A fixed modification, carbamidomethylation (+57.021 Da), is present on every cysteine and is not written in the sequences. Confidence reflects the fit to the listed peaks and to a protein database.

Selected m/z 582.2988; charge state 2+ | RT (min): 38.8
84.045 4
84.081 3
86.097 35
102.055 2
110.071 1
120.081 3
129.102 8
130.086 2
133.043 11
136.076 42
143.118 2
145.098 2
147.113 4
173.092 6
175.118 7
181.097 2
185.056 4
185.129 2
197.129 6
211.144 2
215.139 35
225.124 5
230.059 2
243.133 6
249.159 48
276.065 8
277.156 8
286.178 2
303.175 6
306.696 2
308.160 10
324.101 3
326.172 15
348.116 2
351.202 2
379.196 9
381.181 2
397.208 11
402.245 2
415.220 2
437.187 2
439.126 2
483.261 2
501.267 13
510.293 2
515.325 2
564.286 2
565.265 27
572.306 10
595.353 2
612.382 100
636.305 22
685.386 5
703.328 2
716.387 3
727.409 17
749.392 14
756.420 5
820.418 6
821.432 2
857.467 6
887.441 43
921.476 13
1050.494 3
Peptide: LYCDPLVQR
Match confidence: 99%
Calculated mass: 1162.5805 Da
Source protein: Importin N-terminal domain-containing protein (SMACR_00993, A0A8S8ZHG6)
Location: 600-608
Taxon: Sordaria macrospora
Order not fixed by the main ion series: none
Ion assignments: 175.118: y1, 303.175: y2, 402.245: y3, 515.325: y4, 612.382: y5, 306.696: y5^2+, 727.409: y6, 887.441: y7, 1050.494: y8, 277.156: b2, 437.187: b3, 595.353: y5-NH3, 249.159: a2, 211.144: int. PL, 276.065: int. CD, 324.101: int. YC, 326.172: int. DPL, 439.126: int. YCD, 84.045: immonium Q-NH3, 86.097: immonium L/I, 133.043: immonium C(cam), 136.076: immonium Y

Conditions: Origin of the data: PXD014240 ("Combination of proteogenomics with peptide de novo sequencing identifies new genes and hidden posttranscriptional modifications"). Biological source: Sordaria macrospora. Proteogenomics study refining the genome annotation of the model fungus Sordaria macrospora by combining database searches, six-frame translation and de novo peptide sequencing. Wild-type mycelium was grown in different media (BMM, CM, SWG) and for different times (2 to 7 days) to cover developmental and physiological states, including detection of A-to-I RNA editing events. The sample: strain: R19027 (wild type); genotype: wild type; genome: PRJNA391581; material: mycelium; time: 7 days; medium: BMM liquid medium; method: trypsin digestion, pH 8. Peptides were generated by digestion with trypsin.